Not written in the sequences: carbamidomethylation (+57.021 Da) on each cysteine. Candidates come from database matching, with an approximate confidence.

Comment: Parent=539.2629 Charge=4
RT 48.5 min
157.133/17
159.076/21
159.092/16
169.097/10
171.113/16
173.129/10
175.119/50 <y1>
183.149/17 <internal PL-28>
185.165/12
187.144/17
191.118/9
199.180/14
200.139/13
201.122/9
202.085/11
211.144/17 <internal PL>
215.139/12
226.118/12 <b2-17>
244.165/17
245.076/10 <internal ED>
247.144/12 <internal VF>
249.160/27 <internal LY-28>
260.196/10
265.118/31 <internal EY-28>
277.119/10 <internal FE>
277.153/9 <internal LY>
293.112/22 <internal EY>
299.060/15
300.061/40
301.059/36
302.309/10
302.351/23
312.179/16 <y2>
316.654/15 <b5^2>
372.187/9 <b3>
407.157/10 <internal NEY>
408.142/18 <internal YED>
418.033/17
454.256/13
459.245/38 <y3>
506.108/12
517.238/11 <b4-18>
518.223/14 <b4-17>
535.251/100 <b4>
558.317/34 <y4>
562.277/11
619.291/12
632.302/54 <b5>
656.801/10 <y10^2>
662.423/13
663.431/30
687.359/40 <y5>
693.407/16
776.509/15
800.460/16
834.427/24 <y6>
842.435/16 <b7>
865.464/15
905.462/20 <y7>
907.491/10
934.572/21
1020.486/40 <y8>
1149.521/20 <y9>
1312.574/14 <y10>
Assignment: KNEYPPLYEDAFEVFHR [99%]
Mods: none; Molecular formula: C101H140N24O29; Calculated monoisotopic mass: 2153.0218 Da; Explained intensity: 57%; Cleavages seen: 13 of 16; Protein: Clathrin heavy chain (QR46_0544, A0A132NZG0); Location: 1221-1237; Neutral mass: 2153.022 Da; Residues the ladder does not order: K1-E3, P6-L7

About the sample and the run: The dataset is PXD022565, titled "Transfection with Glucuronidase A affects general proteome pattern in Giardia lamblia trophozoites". The analysed material came from Giardia duodenalis assemblage B. Sample conditions: strain: WBC6; material: trophozoites; genotype: wild type (untransfected); medium: modified TYI-S-33. Cleaved with trypsin. Fragment spectra were generated by HCD and measured on Q Exactive HF.